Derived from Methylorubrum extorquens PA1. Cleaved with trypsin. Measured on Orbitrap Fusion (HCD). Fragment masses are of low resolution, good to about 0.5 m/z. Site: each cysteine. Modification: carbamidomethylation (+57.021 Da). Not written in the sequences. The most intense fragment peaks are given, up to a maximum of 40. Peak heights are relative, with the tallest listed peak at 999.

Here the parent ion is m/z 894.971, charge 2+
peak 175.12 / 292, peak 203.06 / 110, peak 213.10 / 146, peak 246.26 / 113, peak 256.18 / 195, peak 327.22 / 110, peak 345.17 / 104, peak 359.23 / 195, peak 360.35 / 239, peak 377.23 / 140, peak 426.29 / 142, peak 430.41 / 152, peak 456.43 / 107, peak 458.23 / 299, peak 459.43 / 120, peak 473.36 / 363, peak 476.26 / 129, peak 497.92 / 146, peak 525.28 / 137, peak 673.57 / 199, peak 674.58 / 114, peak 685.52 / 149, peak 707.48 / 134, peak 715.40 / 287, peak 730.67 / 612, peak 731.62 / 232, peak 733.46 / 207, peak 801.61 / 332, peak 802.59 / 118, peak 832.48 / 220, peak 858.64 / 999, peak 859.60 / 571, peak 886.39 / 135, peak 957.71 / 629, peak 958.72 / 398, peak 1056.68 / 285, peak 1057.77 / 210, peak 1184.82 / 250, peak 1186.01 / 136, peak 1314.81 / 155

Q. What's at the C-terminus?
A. Arginine (R).

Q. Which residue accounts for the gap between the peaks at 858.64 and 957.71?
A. The gap equals 99.07 and corresponds to valine (V), which has a residue mass of 99.07.

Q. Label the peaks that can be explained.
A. 175.12 is y1 or a2; 246.26 is y2; 359.23 is b4-H2O; 360.35 is y3; 377.23 is b4; 456.43 is y4-NH3; 458.23 is b5-H2O; 459.43 is b5-H2O 13C; 473.36 is y4; 476.26 is b5; 673.57 is y6; 674.58 is y6 13C; 715.40 is b8-H2O; 730.67 is y7; 731.62 is y7 13C; 733.46 is b8; 801.61 is y8; 802.59 is y8 13C; 832.48 is b9; 858.64 is y9; 859.60 is y9 13C; 886.39 is parent-H2O++; 957.71 is y10; 958.72 is y10 13C; 1056.68 is y11; 1057.77 is y11 13C; 1184.82 is y13; 1186.01 is y13 13C

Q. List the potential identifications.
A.
1. AMSSVEGAVVGAGTVLNAR [high, 99%]

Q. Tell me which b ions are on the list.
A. b4, b5, b8 and b9.

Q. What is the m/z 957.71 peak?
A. The signal at m/z 957.71 is annotated y10: the last 10 residues (VGAGTVLNAR), charge 1+.